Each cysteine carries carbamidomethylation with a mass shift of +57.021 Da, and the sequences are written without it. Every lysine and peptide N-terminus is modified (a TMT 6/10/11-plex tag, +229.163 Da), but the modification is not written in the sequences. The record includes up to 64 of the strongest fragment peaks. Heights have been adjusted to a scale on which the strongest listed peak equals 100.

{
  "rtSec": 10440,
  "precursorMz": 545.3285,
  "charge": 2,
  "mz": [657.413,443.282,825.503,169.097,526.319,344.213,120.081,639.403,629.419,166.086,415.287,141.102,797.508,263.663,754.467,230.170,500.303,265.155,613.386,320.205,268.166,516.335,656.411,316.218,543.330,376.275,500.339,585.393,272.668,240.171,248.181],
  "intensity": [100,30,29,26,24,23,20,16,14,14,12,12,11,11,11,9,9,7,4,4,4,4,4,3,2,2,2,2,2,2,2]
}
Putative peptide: NVTLPAVF
Certainty: near certain, 99%
Mods: only the fixed ones | Molecular formula: C49[13C]4H85N10[15N]O13 | Calculated monoisotopic mass: 1088.6433 Da | Backbone bonds with an ion: 6 of 7 | Protein match: Large ribosomal subunit protein uL4 (RPL4, P36578) | Protein positions: 21-28 | Organism: Homo sapiens | Termini: one end was not made by the enzyme | Residues the ladder does not order: T3-L4
Matched peaks: 166.09 -> y1 +F, 265.16 -> y2 +V, 344.21 -> b1 +N, 443.28 -> b2 +V, 657.41 -> b4 +TL, 754.47 -> b5 +P, 825.50 -> b6 +A, 526.32 -> b3-H2O, 639.40 -> b4-H2O, 316.22 -> a1, 415.29 -> a2, 516.34 -> a3, 629.42 -> a4, 797.51 -> a6, 141.10 -> int PA-CO, 169.10 -> int PA, 268.17 -> int PAV, 120.08 -> immonium F, 230.17 -> cleaved tag

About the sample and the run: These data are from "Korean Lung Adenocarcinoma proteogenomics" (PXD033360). Taxonomy: Homo sapiens. The sample: material: lung tissue; clinical group: never-smoker lung adenocarcinoma without EGFR or ALK alteration; extract: tryptic peptides, high-pH reversed-phase fraction, global proteome; fraction: 11. Protease used: trypsin. Instrument and fragmentation method: Q Exactive, HCD.